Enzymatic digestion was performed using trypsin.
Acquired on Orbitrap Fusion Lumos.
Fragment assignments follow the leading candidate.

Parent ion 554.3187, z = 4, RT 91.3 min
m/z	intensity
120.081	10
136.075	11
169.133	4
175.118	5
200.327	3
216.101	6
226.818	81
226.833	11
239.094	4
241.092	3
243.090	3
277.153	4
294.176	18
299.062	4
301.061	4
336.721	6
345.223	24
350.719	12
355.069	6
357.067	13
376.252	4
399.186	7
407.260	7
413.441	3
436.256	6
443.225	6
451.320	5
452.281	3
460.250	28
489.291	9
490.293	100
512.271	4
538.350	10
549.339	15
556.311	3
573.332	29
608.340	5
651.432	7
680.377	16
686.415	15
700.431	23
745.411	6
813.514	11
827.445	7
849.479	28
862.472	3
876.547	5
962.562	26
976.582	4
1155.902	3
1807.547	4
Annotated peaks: 680.377 -> b3; 549.339 -> b2; 538.350 -> y2; 120.081 -> immonium F; 827.445 -> b4; 651.432 -> y3; 436.256 -> b1; 451.320 -> y1; 876.547 -> y5
Proposed peptide: [TMTpro]-MLMFPVSDLPQLSK[TMTpro] (probable)
PTMs: a TMTpro tag on the N-terminus and a TMTpro tag on K14
Calculated mass: 2213.2449 Da
Error: +0.4 ppm
Matched intensity: 13%
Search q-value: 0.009
Residues the ladder does not order: P5-L9, P10-Q11